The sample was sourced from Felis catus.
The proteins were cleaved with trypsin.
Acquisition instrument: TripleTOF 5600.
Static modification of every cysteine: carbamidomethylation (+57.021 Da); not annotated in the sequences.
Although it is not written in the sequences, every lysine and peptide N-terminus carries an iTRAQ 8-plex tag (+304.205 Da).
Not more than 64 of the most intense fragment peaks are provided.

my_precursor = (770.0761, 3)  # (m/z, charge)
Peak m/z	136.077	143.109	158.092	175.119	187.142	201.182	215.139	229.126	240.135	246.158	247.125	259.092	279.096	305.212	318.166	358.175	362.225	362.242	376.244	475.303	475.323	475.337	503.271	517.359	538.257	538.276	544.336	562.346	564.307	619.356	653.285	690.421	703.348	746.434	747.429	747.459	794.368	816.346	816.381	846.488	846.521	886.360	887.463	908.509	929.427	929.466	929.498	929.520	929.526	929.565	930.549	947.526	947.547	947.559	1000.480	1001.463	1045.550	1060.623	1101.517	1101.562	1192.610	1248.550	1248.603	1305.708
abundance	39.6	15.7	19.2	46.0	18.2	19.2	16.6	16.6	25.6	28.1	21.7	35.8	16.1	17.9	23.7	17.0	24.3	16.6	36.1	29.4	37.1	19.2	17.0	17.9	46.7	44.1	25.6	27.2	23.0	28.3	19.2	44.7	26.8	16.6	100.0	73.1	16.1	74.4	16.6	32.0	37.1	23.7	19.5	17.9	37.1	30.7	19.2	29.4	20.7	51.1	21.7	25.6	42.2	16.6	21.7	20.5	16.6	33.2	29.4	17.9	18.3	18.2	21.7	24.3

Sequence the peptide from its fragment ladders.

The precursor m/z of 770.0761 at charge 3+ translates to a neutral mass of 2307.206 Da.

The y ladder begins at 19.018 (water plus a proton) and is read from the C-terminus:
y1 175.119: +156.101 = R
y2 246.158: +71.039 = A
y4 538.257: +292.099 = possibly E + Y (order not shown)
y5 653.285: +115.028 = D
y6 816.346: +163.061 = Y
y7 929.427: +113.081 = L/I
y8 1000.480: +71.053 = A
y9 1101.517: +101.037 = T
y10 1248.603: +147.086 = F
MH+ minus the last y ion: 1059.61 = a stretch that the mass alone does not identify

Reading the b ions from the N-terminus, with a proton (1.007) as the start:
b2 475.323: +474.316 = possibly A + V, or G + L/I, after taking off the terminal +304.21 (order not shown)
b3 562.346: +87.023 = S
b(n) 690.421: +128.075 = possibly Q, or A + G (order not shown)
b(n) 747.429: +57.008 = G
b(n) 846.488: +99.059 = V
b(n) 947.547: +101.059 = T
b(n) 1060.623: +113.076 = L/I

Result: {474.316}S{128.075}GVTLFTALYD{292.099}AR, incomplete where a mass is shown. L is written for L/I.

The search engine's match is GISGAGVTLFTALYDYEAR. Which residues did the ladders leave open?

The gap of 474.316 is [+304.2054]-GI, calculated 474.311.
The gap of 128.075 is GA, calculated 128.059.
The gap of 292.099 is YE, calculated 292.106.
The whole peptide comes to 2307.205 Da, against 2307.206 measured.

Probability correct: 0.99
Labelled peaks:
175.119 → y1
246.158 → y2
538.257 → y4
653.285 → y5
816.346 → y6
929.427 → y7
1000.480 → y8
1101.517 → y9
1248.603 → y10
475.323 → b2
562.346 → b3
690.421 → b5
747.429 → b6
846.488 → b7
947.547 → b8
1060.623 → b9
158.092 → y1-NH3
229.126 → y2-NH3
358.175 → y3-NH3
544.336 → b3-H2O
929.526 → b8-H2O
187.142 → int(TL-CO)
215.139 → int(TL)
279.096 → int(YD)
136.077 → Y immonium
305.212 → whole tag